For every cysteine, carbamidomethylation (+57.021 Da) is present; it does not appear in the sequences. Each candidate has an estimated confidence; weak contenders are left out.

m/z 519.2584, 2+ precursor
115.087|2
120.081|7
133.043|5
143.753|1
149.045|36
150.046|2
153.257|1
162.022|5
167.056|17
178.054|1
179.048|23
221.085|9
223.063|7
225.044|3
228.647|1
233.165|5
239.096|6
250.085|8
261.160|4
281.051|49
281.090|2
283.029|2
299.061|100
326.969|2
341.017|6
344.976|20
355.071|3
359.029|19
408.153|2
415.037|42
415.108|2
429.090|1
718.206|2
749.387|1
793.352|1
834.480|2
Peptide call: IFVGNVSAAC
Assignment confidence: likely, 80%
Lower-ranked matches: another sequence or form (unlikely, 20%)
Precursor neutral mass: 1036.502 Da
Explained peaks:
115.087|2 = unknown
120.081|7 = imm(F)
133.043|5 = imm(C(cam))
143.753|1 = unknown
149.045|36 = unknown
150.046|2 = unknown
153.257|1 = unknown
162.022|5 = unknown
167.056|17 = unknown
178.054|1 = unknown
179.048|23 = y1
221.085|9 = unknown
223.063|7 = unknown
225.044|3 = unknown
228.647|1 = unknown
233.165|5 = a2
239.096|6 = unknown
250.085|8 = y2
261.160|4 = b2
281.051|49 = unknown
281.090|2 = unknown
283.029|2 = unknown
299.061|100 = unknown
326.969|2 = unknown
341.017|6 = unknown
344.976|20 = unknown
355.071|3 = unknown
359.029|19 = unknown
408.153|2 = y4
415.037|42 = unknown
415.108|2 = unknown
429.090|1 = unknown
718.206|2 = unknown
749.387|1 = unknown
793.352|1 = unknown
834.480|2 = unknown

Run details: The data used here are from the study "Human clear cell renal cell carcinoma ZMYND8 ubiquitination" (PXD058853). Taxon: Homo sapiens. Sample details: strain: HEK293T; material: cell lysate immunoprecipitate; genotype: overexpression of tagged ZMYND8, ubiquitin and SPOP. The proteins had been digested by trypsin. Which instrument? LTQ Orbitrap Elite. Peaks come from MaxQuant's processed lists, in which most multiply charged fragments are given as 1+.